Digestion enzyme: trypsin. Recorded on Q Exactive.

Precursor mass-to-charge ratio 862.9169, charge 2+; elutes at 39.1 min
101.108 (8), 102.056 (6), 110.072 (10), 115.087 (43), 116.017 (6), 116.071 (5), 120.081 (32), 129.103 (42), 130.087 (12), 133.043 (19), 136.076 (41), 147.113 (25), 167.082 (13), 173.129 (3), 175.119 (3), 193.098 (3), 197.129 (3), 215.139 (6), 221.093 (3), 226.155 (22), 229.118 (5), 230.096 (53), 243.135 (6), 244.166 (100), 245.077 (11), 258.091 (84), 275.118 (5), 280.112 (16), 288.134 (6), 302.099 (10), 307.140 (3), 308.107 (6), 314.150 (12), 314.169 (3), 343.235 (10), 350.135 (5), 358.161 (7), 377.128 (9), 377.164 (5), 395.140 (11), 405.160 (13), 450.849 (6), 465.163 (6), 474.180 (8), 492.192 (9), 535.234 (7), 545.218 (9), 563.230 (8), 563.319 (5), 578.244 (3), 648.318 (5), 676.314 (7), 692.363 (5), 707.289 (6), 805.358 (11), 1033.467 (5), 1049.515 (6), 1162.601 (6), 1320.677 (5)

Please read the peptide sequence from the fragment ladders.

Neutral mass 1723.819 Da (precursor m/z 862.9169, 2+).

The y-ion series, read from the C-terminus, with a start of 19.018 (water plus a proton):
y1 147.113: +128.095 = K
y2 244.166: +97.053 = P
y3 343.235: +99.069 = V
y5 563.319: +220.084 = a gap that fits G + Y (order open)
y6 692.363: +129.044 = E
y? 1049.515: +357.152 = residues left unassigned
y? 1162.601: +113.086 = L/I
y? 1320.677: +158.076 = a gap that fits A + S, or G + T (order open)
Remainder from the last y ion to MH+: 404.15 = residues left unassigned

Series: b; read from: N-terminus; start: a proton (1.007):
b2 258.091: +257.084 = a gap that fits C(+57.02) + P, or E + Q (order open)
b3 405.160: +147.069 = F
b4 492.192: +87.032 = S
b5 563.230: +71.038 = A
b6 676.314: +113.084 = L/I
b7 805.358: +129.044 = E
b9 1033.467: +228.109 = a gap that fits D + L/I, or E + V, or M + P (order open)

These singly charged ions give only part of the sequence: <257.084>FSALE<228.109>E<220.084>VPK. Each L may be isoleucine.

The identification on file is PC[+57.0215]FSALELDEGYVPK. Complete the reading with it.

257.084 Da is PC[+57.0215], whose residues add up to 257.083.
228.109 Da is LD, whose residues add up to 228.111.
220.084 Da is GY, whose residues add up to 220.085.
Its calculated mass is 1723.813 Da, and the precursor gives 1723.819.

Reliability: firm, 99%
Interpreted peaks:
ion	m/z
y2	244.17
b2	258.09
a2	230.10
y1-18	129.10
imm. Y	136.08
imm. F	120.08
y1	147.11
y2-18	226.16
imm. C(cam)	133.04
internal C[+57.0215]F-28	280.11
b3	405.16
y1-17	130.09
b7	805.36
internal DE	245.08
internal C[+57.0215]FS	395.14
internal DEG	302.10
y3	343.24
b4	492.19
internal C[+57.0215]FS-18	377.13
b5-18	545.22
b4-18	474.18
imm. K	101.11
b5	563.23
b6	676.31
a5	535.23
internal ELD	358.16
internal LE	243.14
y9	1049.52
internal C[+57.0215]F	308.11
imm. E	102.06
internal LE-28	215.14
y10	1162.60
internal DEGY	465.16
y6	692.36
internal LD	229.12
a6	648.32
a3	377.16
b9	1033.47
y5	563.32
internal EGY	350.14
y12	1320.68
internal ALE	314.17
internal GY-28	193.10
internal VP	197.13
internal GY	221.09